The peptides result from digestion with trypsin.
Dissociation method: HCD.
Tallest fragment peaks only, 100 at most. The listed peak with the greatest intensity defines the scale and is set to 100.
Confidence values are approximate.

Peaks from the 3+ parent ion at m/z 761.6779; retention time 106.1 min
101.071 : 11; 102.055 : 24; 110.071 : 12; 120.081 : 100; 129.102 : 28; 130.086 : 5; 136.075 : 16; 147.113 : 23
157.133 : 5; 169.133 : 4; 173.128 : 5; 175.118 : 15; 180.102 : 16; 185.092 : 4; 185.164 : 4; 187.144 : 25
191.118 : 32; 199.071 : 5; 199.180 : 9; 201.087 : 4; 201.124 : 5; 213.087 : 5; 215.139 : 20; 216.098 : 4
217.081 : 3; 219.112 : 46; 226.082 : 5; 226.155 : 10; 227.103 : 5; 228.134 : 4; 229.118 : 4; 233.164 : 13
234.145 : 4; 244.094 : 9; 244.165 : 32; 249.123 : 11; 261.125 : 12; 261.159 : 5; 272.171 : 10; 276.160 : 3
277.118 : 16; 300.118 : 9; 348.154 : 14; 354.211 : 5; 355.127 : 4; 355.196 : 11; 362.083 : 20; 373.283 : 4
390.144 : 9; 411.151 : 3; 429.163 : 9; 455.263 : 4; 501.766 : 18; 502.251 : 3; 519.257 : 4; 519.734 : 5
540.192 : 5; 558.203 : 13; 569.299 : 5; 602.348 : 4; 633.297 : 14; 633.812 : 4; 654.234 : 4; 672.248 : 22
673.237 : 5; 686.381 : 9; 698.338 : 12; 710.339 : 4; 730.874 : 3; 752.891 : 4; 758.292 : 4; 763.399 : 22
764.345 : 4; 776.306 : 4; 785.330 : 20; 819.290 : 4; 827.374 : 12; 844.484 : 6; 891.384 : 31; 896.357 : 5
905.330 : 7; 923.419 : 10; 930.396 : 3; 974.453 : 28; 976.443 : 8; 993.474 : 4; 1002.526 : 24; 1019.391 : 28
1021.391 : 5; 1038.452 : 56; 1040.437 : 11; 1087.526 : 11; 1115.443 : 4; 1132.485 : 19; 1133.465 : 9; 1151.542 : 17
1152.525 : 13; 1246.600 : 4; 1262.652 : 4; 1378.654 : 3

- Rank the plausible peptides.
  FAEPDSEENIIFEENM[+15.9949]QPK (secure, 99%)

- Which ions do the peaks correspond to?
  101.071: imm(Q)
102.055: imm(E)
120.081: imm(F)
129.102: y1-H2O
130.086: y1-NH3
147.113: y1
191.118: a2
219.112: b2
226.155: y2-H2O
244.165: y2
300.118: int. PDS
348.154: b3
354.211: y3-H2O
355.196: y3-NH3
390.144: int. NM[+15.9949]Q
429.163: int. EPDS
455.263: y4-CH4SO
519.257: y4
519.734: y8^2
558.203: int. PDSEE
569.299: y5-CH4SO
633.297: y5
672.248: int. PDSEEN
758.292: b7-H2O
776.306: b7
891.384: y7
974.453: y8-CH4SO
1019.391: b9
1038.452: y8
1115.443: b10-NH3
1132.485: b10
1151.542: y9
1246.600: y10-H2O
1378.654: y11

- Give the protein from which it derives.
  Son of sevenless homolog 1 (SOS1, Q07889), residues 577 to 595.